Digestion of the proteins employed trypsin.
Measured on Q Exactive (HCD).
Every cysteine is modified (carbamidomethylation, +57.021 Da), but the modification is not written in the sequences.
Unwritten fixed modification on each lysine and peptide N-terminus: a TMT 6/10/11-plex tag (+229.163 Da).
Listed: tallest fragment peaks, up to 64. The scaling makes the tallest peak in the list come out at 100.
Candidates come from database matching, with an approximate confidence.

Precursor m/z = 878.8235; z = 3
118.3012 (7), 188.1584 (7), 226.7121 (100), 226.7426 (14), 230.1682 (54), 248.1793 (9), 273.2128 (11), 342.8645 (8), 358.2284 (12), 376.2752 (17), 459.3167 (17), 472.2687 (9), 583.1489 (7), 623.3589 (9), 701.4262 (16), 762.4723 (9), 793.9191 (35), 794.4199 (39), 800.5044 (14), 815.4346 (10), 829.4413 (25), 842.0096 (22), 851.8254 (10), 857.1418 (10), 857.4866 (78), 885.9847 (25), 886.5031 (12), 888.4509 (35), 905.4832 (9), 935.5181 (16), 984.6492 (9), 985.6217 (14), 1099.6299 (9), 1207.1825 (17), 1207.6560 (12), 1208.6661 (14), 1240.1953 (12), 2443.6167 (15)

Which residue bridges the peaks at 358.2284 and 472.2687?
Gap: 114.0403 | Match: asparagine (N) | Residue mass: 114.0429

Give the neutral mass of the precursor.
2633.449 Da = 3 × (m/z − 1.00728).

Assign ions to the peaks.
tag ion at 230.1682 | b1 at 358.2284 | y1 at 376.2752 | y2-CH4SO at 459.3167 | b2 at 472.2687 | b7++ at 623.3589 | b10++ at 793.9191 | b10++ iso1 at 794.4199 | y5-CH4SO at 800.5044 | b11++ at 829.4413 | precursor-CH4SO+++ at 857.4866 | b12++ at 885.9847 | b6 at 888.4509 | b13++ at 935.5181

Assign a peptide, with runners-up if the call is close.
1) QNTTVDKPEDAIVIEM[+15.9949]K: 99%

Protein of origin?
Proliferating cellular nuclear antigen 1 (PCNA, Q9M7Q7), residues 184 to 200.

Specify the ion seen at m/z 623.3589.
The annotation at m/z 623.3589 is b7++, which stands for the first 7 residues (QNTTVDK), charge 2+.

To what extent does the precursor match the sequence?
By calculation the m/z is 878.8258, which means an error of -2.6 ppm.

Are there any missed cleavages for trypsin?
No missed cleavages.